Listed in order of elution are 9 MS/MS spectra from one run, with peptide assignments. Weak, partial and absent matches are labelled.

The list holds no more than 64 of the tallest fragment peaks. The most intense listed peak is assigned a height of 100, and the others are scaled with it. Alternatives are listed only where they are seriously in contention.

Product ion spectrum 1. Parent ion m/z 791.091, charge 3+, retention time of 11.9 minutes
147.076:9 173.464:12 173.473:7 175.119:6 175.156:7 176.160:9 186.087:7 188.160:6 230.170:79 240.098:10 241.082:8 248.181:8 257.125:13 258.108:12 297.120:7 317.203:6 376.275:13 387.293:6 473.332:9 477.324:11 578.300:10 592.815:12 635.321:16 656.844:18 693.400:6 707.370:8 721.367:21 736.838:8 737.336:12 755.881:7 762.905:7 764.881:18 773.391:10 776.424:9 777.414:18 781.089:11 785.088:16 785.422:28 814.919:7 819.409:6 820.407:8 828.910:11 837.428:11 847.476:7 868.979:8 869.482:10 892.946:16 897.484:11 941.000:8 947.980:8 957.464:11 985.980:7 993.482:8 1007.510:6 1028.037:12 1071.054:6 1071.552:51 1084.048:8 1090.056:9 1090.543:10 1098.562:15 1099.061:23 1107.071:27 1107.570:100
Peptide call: (+229.16)-SSSSGPSSSSSK(+229.16)PSE(+57.02)TK(+229.16)
How sure: weak, 55%
Alternative assignments: something unlisted [weak, 45%]
Precursor neutral mass: 2370.251 Da
Explained peaks: tag ion (230.170); b1+ (317.203); y1+ (376.275); y2+ (477.324); b4+ (578.300); b5+ (635.321); b12++ (762.905); prec-H2O+++ (785.088); prec-NH3+++ (785.422); b7+ (819.409); y5+ (847.476); y12++ (868.979); y12++ iso1 (869.482); y13++ (897.484); y14++ (941.000); b15++ (947.980); b9+ (993.482); y16++ (1028.037)

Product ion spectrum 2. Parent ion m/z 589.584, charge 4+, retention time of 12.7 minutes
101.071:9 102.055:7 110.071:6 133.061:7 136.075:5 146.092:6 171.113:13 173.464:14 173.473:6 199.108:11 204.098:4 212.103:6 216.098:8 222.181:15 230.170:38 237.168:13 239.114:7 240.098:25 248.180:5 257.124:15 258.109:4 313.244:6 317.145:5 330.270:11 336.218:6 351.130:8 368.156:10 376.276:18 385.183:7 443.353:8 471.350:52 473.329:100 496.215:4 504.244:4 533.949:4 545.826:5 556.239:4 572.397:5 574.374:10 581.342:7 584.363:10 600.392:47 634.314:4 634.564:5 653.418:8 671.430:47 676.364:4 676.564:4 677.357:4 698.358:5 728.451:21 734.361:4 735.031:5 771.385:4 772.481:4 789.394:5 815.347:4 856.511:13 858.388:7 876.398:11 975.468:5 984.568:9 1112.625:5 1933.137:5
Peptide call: K(+229.16)LEQQQQQQTNTPTPK(+229.16)
How sure: very strong, 98%
Cleavages seen: 11 of 15
Precursor neutral mass: 2354.307 Da
Explained peaks: immonium Q (101.071); immonium E (102.055); int. TP-CO (171.113); int. TP (199.108); int. TN (216.098); tag ion (230.170); y2++ (237.168); int. EQ-H2O (240.098); int. QQ (257.124); int. EQ (258.109); int. TNT (317.145); a1+ (330.270); y4++ (336.218); y1+ (376.276); int. QQQ (385.183); a2+ (443.353); b2+ (471.350); y2+ (473.329); a3+ (572.397); y3+ (574.374); b3+ (600.392); y4-H2O+ (653.418); y4+ (671.430); b9-NH3++ (676.364); b4+ (728.451); y5+ (772.481); b5+ (856.511); b6+ (984.568); b7+ (1112.625)

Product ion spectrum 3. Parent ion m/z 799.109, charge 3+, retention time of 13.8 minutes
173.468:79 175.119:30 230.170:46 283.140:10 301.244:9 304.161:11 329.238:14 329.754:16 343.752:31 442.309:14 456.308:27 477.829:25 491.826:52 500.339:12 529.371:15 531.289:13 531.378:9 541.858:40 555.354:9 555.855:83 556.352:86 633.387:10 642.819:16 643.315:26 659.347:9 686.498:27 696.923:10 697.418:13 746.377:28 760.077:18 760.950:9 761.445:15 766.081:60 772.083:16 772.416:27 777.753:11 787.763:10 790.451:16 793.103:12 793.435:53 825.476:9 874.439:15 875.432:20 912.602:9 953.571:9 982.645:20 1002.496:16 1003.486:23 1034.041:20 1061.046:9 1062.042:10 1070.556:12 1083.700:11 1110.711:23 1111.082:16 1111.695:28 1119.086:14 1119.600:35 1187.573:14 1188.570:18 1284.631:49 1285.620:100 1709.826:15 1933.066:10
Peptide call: (+229.16)-VK(+229.16)PQAQ(+0.98)PGQQQSQQVER
How sure: strong, 90%
Cleavages seen: 14 of 16
Precursor neutral mass: 2394.305 Da
Explained peaks: y1+ (175.119); tag ion (230.170); int. PGQ (283.140); a1+ (301.244); y2+ (304.161); b1+ (329.238); b2++ (343.752); b4++ (456.308); b5++ (491.826); y4+ (531.289); b6++ (556.352); b8++ (633.387); y11++ (642.819); y5+ (659.347); b2+ (686.498); b9++ (697.418); y6+ (746.377); b10++ (761.445); prec-H2O+++ (793.103); prec-NH3+++ (793.435); b11++ (825.476); y7+ (874.439); b5+ (982.645); y8+ (1002.496); y16++ (1034.041); a6+ (1083.700); b6+ (1111.695); y10+ (1187.573); y10+ iso1 (1188.570); y11+ (1284.631); y15+ (1709.826)

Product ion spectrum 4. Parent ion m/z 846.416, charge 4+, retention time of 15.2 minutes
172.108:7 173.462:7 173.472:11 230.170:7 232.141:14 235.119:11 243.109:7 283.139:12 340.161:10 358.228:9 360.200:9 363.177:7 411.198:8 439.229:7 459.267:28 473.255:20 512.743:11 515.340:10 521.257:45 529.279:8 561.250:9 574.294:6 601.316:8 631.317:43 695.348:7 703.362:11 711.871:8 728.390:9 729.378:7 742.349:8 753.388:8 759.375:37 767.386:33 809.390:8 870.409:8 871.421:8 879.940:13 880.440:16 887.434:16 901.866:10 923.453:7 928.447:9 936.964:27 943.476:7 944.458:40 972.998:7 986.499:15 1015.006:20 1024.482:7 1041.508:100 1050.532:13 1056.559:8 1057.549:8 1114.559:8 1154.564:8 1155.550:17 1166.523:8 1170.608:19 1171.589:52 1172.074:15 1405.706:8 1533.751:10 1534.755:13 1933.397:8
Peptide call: (+229.16)-QN(+0.98)QQTNLNPHQPQNVGAQNPGQQGDVQGR
How sure: very strong, 98%
Cleavages seen: 23 of 28
Precursor neutral mass: 3381.635 Da
Explained peaks: tag ion (230.170); y2+ (232.141); int. PH (235.119); int. QN (243.109); int. PGQ (283.139); int. PQN (340.161); b1+ (358.228); y3+ (360.200); int. PHQ (363.177); int. AQNP (411.198); int. NLNP (439.229); y4+ (459.267); b2+ (473.255); y10-NH3++ (512.743); y10++ (521.257); y5+ (574.294); b3+ (601.316); y6+ (631.317); b10++ (703.362); b4+ (729.378); y7-NH3+ (742.349); y7+ (759.375); b11++ (767.386); y8-NH3+ (870.409); b13-NH3++ (871.421); b13++ (879.940); b13++ iso1 (880.440); y8+ (887.434); b14-NH3++ (928.447); b14++ (936.964); b6+ (944.458); b15++ (986.499); b16++ (1015.006); y10-NH3+ (1024.482); y10+ (1041.508); b17++ (1050.532); b7+ (1057.549); b18++ (1114.559); b8-NH3+ (1154.564); y11+ (1155.550); b8+ (1171.589); b10+ (1405.706); b11+ (1533.751); b11+ iso1 (1534.755)

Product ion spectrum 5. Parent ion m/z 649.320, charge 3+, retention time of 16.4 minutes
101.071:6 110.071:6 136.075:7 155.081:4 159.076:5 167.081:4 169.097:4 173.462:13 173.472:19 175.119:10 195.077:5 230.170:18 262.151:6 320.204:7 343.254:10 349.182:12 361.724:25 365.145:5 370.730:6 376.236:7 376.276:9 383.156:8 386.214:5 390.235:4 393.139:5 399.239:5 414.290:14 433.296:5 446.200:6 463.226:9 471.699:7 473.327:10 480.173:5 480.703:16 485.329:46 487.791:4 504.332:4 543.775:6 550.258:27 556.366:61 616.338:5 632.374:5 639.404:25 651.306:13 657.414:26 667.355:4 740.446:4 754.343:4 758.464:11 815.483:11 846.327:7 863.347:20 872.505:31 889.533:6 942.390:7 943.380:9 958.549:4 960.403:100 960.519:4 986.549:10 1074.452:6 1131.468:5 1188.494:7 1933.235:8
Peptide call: (+229.16)-IAAATTGGNPN(-17.03)DTSNSSR
How sure: moderate, 75%
Alternative assignments: something unlisted [very weak, 25%]
Precursor neutral mass: 1944.938 Da
Explained peaks: int. TG (159.076); int. PN(-17.03)-CO (167.081); y1+ (175.119); int. PN(-17.03) (195.077); tag ion (230.170); y2+ (262.151); b1+ (343.254); y3+ (349.182); b2+ (414.290); y4-NH3+ (446.200); y4+ (463.226); y9-H2O++ (471.699); y9++ (480.703); b3+ (485.329); y5+ (550.258); b4+ (556.366); b5-H2O+ (639.404); y6+ (651.306); b5+ (657.414); b6-H2O+ (740.446); b6+ (758.464); b7+ (815.483); y8-NH3+ (846.327); y8+ (863.347); b8+ (872.505); y9-H2O+ (942.390); y9-NH3+ (943.380); a9+ (958.549); y9+ (960.403); b9+ (986.549); y10+ (1074.452); y11+ (1131.468); y12+ (1188.494)

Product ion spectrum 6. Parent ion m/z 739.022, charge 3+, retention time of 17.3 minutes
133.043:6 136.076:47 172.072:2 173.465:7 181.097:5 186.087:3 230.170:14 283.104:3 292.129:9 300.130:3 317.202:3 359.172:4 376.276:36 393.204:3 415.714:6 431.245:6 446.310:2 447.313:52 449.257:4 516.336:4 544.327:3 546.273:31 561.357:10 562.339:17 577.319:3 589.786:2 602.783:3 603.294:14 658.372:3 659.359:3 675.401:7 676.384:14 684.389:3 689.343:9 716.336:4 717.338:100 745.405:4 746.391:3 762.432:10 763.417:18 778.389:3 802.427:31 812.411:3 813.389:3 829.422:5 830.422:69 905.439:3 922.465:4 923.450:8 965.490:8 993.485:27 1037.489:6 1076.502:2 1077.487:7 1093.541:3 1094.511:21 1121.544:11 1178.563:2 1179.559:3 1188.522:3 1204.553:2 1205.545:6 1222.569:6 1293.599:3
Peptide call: (+229.16)-SGGN(+0.98)GNIYQGNC(+57.02)SNN(+0.98)AK(+229.16)
How sure: moderate, 80%
Alternative assignments: (+229.16)-SGGN(+0.98)GNIYQGNC(+57.02)SN(+0.98)NAK(+229.16) [very weak, 10%]; (+229.16)-SGGN(+0.98)GNIYQGN(+0.98)C(+57.02)SNNAK(+229.16) [very weak, 5%]
Precursor neutral mass: 2214.044 Da
Explained peaks (first sequence): immonium C(cam) (133.043); immonium Y (136.076); int. GN (172.072); int. QG (186.087); tag ion (230.170); int. YQ (292.129); int. QGN (300.130); b1+ (317.202); y1+ (376.276); b3+ (431.245); y2+ (447.313); y3-H2O+ (544.327); b4+ (546.273); y3+ (562.339); y9-H2O++ (602.783); b5+ (603.294); y4-H2O+ (658.372); y4-NH3+ (659.359); y4+ (676.384); a6+ (689.343); b6+ (717.338); y5-H2O+ (745.405); y5-NH3+ (746.391); y5+ (763.417); a7+ (802.427); b7-H2O+ (812.411); b7-NH3+ (813.389); b7+ (830.422); y6-H2O+ (905.439); y6+ (923.450); a8+ (965.490); b8+ (993.485); y7+ (1037.489); y8-H2O+ (1076.502); y8-NH3+ (1077.487); a9+ (1093.541); y8+ (1094.511); b9+ (1121.544); b10+ (1178.563); b10+ iso1 (1179.559); y9-H2O+ (1204.553); y9-NH3+ (1205.545); y9+ (1222.569)

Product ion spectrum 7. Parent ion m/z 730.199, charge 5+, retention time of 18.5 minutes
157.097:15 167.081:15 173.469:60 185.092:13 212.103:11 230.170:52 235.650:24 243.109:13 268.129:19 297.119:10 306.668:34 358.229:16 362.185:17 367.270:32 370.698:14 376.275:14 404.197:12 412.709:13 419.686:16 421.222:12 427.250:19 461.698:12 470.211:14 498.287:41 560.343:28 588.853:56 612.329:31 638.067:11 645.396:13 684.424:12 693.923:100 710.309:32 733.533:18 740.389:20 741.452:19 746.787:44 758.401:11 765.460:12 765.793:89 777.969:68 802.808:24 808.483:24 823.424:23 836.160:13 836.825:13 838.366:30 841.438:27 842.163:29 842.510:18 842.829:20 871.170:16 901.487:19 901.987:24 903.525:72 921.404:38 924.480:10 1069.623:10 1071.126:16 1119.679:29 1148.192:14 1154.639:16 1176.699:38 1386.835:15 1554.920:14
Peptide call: (+229.16)-QS(+79.97)ANQTPSTQGPTQK(+229.16)PAPIGPSSDK(+229.16)K(+229.16)
How sure: very strong, 98%
Cleavages seen: 17 of 25
Precursor neutral mass: 3645.959 Da
Explained peaks: int. PS-CO (157.097); int. PS-H2O (167.081); int. PS (185.092); tag ion (230.170); int. NQ (243.109); b1+ (358.229); y2++ (367.270); y1+ (376.275); b2-H3PO4+ (427.250); b3-H3PO4+ (498.287); y6++ (560.343); y7++ (588.853); b4-H3PO4+ (612.329); y12+++ (638.067); y8++ (645.396); int. PTQK(+229.16) (684.424); y9++ (693.923); b4+ (710.309); y2+ (733.533); b5-H3PO4+ (740.389); y15+++ (746.787); y16+++ (765.793); y11++ (777.969); y17+++ (808.483); b5+ (838.366); b6-H3PO4+ (841.438); y18+++ (842.163); y19+++ (871.170); y20+++ (903.525); b6-H2O+ (921.404); y6+ (1119.679); y16++ (1148.192); y7+ (1176.699); y9+ (1386.835); y11+ (1554.920)

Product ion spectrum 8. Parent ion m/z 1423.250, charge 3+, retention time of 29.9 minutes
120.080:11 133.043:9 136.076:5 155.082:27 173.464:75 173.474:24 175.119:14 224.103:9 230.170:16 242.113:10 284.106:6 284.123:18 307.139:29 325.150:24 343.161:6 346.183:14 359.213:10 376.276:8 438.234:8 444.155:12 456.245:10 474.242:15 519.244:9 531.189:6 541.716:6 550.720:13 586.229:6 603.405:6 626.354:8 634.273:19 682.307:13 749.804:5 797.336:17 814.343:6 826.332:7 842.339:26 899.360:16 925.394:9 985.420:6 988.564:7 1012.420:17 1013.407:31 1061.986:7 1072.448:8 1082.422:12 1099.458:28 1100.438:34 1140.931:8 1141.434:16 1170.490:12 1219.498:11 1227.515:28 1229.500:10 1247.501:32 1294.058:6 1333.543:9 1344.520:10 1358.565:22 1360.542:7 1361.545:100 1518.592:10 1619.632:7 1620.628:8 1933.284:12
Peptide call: (+229.16)-EC(+57.02)YC(+57.02)GNSFNPGSTLVAPGEC(+57.02)SMTC(+57.02)MGASSQYC(+57.02)GAGNR picked at isotope +1
How sure: very strong, 99%
Cleavages seen: 23 of 36
Precursor neutral mass: 4266.728 Da (M+1 peak)
Explained peaks: immonium F (120.080); immonium C(cam) (133.043); immonium Y (136.076); int. PG (155.082); y1+ (175.119); int. PGS-H2O (224.103); tag ion (230.170); int. PGS (242.113); int. PGE (284.123); int. PGST (343.161); y3+ (346.183); b1+ (359.213); int. PGEC(+57.02) (444.155); int. PGSTL (456.245); y5+ (474.242); b2+ (519.244); int. PGEC(+57.02)S (531.189); y10-NH3++ (541.716); y6+ (634.273); b3+ (682.307); y7+ (797.336); a4+ (814.343); b4+ (842.339); b5+ (899.360); y8+ (925.394); y9+ (1012.420); b6+ (1013.407); b7-H2O+ (1082.422); y10+ (1099.458); b7+ (1100.438); y21++ (1140.931); y21++ iso1 (1141.434); y11+ (1170.490); y12+ (1227.515); b8-H2O+ (1229.500); b8+ (1247.501); a9+ (1333.543); b9-NH3+ (1344.520); y13+ (1358.565); b9+ (1361.545); y14+ (1518.592); y15+ (1619.632); y15+ iso1 (1620.628)

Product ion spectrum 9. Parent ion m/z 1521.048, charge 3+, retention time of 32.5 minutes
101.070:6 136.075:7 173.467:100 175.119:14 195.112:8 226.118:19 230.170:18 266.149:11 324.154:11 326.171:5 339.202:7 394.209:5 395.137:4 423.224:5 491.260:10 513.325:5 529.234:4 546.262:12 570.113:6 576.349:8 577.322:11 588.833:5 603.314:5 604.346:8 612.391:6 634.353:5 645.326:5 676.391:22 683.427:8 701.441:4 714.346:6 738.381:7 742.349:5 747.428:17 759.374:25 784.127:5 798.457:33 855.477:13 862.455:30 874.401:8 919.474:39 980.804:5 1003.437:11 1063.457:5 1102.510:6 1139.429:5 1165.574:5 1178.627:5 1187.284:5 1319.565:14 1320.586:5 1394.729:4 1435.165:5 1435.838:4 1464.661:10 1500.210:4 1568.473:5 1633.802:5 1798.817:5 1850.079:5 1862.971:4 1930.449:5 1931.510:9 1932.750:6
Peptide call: (+229.16)-M(+15.99)SIVAN(+0.98)GPPEVYQPPAPQIGGLGDWEYQGC(+57.02)VEDNVNQER picked at isotope +1
How sure: weak, 50%
Alternative assignments: (+229.16)-M(+15.99)SIVAN(+0.98)GPPEVYQ(+0.98)PPAPQIGGLGDWEYQGC(+57.02)VEDNVNQER [weak, 40%]
Precursor neutral mass: 4560.122 Da (M+1 peak)
Explained peaks (first sequence): immonium Q (101.070); immonium Y (136.075); y1+ (175.119); tag ion (230.170); int. PPA (266.149); int. PPE (324.154); int. PEV (326.171); int. PQI (339.202); int. QPPA (394.209); int. PPEV (423.224); int. PPAPQ (491.260); b3-CH4SO+ (513.325); y4-NH3+ (529.234); y4+ (546.262); b3+ (577.322); int. PPAPQI (604.346); b4-CH4SO+ (612.391); y5+ (645.326); b4+ (676.391); b5-CH4SO+ (683.427); int. PPEVYQ (714.346); y6-NH3+ (742.349); b5+ (747.428); y6+ (759.374); b6-CH4SO+ (798.457); b7-CH4SO+ (855.477); b6+ (862.455); y7+ (874.401); b7+ (919.474); y8+ (1003.437); y9+ (1102.510); b10-CH4SO+ (1178.627); y11+ (1319.565); y26++ (1464.661)

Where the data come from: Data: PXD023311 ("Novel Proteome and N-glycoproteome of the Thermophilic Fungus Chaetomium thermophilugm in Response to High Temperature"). This one is from Thermochaetoides thermophila. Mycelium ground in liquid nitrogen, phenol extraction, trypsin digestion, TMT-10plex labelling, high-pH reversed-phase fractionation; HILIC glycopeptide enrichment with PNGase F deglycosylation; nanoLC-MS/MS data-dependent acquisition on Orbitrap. The sample: strain: CGMCC 3.17990; material: mycelium; medium: CCM medium; time: 3 days growth; temperature: 30, 50 and 55 °C mixed in one TMT set; fraction: 3. Proteins were cut into peptides with trypsin. Mass spectrometer: Q Exactive Plus. Fragmentation method: HCD.